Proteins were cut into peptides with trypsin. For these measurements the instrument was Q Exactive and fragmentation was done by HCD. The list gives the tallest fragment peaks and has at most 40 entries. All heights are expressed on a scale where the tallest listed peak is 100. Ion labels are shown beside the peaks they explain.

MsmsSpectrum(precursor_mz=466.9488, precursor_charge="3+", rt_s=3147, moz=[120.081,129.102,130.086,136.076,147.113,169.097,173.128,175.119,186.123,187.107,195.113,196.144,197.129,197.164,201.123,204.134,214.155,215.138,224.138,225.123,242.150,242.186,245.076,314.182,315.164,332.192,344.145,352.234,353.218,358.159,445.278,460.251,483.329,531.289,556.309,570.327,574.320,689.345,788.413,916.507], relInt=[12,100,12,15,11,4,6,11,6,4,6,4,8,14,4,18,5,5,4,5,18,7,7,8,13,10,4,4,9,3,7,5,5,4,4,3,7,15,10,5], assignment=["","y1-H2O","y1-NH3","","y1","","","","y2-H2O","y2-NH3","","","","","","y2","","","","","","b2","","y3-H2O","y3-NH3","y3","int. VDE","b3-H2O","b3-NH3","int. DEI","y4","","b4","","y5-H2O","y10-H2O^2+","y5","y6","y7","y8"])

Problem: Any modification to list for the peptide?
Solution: No.

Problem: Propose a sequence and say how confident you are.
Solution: KIQLKVDEIQGK (confident)

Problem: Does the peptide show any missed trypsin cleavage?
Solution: 2 missed: after K1 and K5.

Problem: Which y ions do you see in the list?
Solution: y1, y2, y3, y4, y5, y6, y7 and y8.

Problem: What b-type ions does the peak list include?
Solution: b2 and b4.

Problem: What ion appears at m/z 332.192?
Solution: Peak m/z 332.192 -> y3: the last 3 residues (QGK), charge 1+.